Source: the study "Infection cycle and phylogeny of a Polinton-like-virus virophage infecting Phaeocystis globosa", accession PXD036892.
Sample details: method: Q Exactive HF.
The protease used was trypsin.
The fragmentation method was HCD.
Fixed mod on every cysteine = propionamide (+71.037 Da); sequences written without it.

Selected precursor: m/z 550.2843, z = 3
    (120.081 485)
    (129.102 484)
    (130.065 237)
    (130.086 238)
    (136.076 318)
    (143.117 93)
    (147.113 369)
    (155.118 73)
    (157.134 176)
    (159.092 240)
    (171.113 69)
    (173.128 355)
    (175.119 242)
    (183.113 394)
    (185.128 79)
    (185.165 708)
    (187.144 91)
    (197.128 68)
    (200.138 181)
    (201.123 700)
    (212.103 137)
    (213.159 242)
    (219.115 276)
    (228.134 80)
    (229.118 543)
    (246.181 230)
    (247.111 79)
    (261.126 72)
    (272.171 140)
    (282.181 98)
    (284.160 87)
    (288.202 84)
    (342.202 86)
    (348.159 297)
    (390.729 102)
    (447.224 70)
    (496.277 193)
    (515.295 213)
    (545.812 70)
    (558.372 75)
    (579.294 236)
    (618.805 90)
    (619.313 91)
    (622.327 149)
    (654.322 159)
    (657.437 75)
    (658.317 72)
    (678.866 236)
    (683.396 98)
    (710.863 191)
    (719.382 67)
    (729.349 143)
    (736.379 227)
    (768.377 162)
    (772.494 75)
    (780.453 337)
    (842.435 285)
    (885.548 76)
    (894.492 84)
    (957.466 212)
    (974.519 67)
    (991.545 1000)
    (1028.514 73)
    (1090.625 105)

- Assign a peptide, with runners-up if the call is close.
  LDLAGRDLTDWM[Oxidation]VK
Confidence in the match: 98%

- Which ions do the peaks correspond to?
  201.123 is a2+, 229.118 is b2+, 129.102 is y1-H2O+, 147.113 is y1+, 159.092 is imm W, 130.086 is y1-NH3+, 579.294 is y4+, 678.866 is y12-CH4SO++, 246.181 is y2+, 736.379 is y13-CH4SO++, 515.295 is y4-CH4SO+, 710.863 is y12++, 768.377 is y13++, 654.322 is y11++, 622.327 is y11-CH4SO++, 618.805 is y10++, 342.202 is b3+
Apparently also in the isolation window: LVSLM[Oxidation]VPNPPKWPR/3 at m/z 550.65, with 175.119 is y1+, 213.159 is b2+, 272.171 is y2+, 683.396 is y5+, 780.453 is y6+, 894.492 is y7+, 991.545 is y8+